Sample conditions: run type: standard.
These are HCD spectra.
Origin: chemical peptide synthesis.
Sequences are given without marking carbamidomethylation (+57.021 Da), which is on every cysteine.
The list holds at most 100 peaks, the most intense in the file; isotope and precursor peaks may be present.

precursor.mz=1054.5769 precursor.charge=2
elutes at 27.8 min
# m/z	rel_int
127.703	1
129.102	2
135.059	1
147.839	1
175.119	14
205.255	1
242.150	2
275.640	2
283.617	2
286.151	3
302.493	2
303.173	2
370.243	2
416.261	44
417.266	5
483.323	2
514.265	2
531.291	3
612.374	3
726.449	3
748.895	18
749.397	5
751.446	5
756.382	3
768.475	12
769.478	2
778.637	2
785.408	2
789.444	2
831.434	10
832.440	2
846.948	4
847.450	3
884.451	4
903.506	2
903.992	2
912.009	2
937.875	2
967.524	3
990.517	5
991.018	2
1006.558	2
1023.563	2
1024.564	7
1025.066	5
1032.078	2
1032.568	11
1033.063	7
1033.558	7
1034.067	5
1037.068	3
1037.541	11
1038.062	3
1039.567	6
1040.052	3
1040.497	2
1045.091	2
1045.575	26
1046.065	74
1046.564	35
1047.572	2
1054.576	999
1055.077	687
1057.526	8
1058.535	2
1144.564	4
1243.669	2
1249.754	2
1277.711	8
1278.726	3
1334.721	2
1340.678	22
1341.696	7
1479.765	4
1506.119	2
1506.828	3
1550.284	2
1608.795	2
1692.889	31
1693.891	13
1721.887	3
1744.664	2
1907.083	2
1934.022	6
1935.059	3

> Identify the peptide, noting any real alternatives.
KLQLERPVSPETQADLQR, 99%

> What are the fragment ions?
175.119 y1, 303.173 y2, 416.261 y3, 531.291 y4, 831.434 y7, 1057.526 y9, 1144.564 y10, 1340.678 y12, 748.895 y13(2+), 990.517 y17(2+), 370.243 b3, 483.323 b4, 612.374 b5, 768.475 b6, 1277.711 b11, 1506.828 b13, 789.444 b14(2+), 1692.889 b15, 846.948 b15(2+), 903.506 b16(2+), 1934.022 b17, 967.524 b17(2+), 286.151 y2-17, 514.265 y4-17, 1040.497 y9-17, 1479.765 y13-17, 1608.795 y14-17, 1721.887 y15-17, 751.446 b6-17, 1045.575 precursor-18(2+), 1046.065 precursor-17(2+), 1054.576 precursor(2+), 242.150 int(LQ), 417.266 y3 M+1, 749.397 y13(2+) M+1, 769.478 b6 M+1, 832.440 y7 M+1, 847.450 b15(2+) M+1, 991.018 y17(2+) M+1, 1046.564 precursor-17(2+) M+1, 1055.077 precursor(2+) M+1, 1058.535 y9 M+1, 1278.726 b11 M+1, 1693.891 b15 M+1

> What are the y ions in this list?
y1, y2, y3, y4, y7, y9, y10, y12, y13 and y17.

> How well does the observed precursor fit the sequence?
Since the calculated m/z is 1054.5766, the error works out to +0.3 ppm.